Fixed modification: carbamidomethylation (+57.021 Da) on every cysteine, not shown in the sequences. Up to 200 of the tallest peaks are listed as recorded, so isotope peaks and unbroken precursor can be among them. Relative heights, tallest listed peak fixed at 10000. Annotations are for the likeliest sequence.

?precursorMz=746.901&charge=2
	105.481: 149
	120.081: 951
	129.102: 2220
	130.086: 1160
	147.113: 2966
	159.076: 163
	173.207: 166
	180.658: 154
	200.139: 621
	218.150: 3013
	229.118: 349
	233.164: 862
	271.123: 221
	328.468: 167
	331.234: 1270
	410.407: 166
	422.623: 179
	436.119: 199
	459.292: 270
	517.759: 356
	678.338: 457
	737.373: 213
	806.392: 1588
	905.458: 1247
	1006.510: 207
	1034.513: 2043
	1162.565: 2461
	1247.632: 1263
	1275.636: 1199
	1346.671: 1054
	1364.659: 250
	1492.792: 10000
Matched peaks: y1 +K = 147.11, y2 +A = 218.15, y3 +L = 331.23, y4 +Q = 459.29, b6 = 678.34, b7 +Q = 806.39, b8 +V = 905.46, b9 +E = 1034.51, b9 2+ = 517.76, b10 +Q = 1162.57, b11 +L = 1275.64, b12 +A = 1346.67, y1-H2O = 129.10, y1-NH3 = 130.09, y2-H2O = 200.14, b2-NH3 = 271.12, a9 = 1006.51, p = 1492.79, VE internal = 229.12, imm F = 120.08
Likeliest peptide: MRFTAAQVEQLAK
Reliability: very high
Modified residues: none
Elemental formula: C65H109N19O19S
Monoisotopic mass: 1491.7868 Da
Explained intensity: 90%
Cleavages seen: 7 of 12
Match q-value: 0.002
From protein: Adenosine 5'-phosphosulfate reductase (NVIE_012560, A0A060HFV9)
Protein's organism: Nitrososphaera viennensis
Order not fixed by the main ion series: M1-A6

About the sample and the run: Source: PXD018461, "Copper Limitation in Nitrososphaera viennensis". Organism: Nitrososphaera viennensis EN76. The protein sample was treated with trypsin for digestion. Acquisition was done on Q Exactive Plus. Fragment peaks have been charge-reduced to 1+ wherever their charge could be determined.